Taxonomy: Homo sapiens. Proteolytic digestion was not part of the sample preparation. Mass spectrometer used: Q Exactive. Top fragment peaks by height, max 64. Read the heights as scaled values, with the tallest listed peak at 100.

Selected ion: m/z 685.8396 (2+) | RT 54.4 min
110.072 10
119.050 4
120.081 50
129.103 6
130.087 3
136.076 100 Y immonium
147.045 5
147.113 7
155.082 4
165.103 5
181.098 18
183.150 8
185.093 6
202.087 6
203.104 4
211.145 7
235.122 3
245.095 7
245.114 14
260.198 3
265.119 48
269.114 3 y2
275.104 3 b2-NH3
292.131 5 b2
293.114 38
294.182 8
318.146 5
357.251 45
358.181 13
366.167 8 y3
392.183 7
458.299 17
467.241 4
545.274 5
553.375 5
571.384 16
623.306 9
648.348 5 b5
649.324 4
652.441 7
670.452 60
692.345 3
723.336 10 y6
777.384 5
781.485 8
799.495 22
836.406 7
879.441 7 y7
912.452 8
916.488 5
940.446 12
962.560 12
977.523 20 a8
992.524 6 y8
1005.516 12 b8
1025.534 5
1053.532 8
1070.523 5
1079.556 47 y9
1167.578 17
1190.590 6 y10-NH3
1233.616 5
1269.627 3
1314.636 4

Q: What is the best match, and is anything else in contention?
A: YQSIRPPYPSY
Match probability: 99%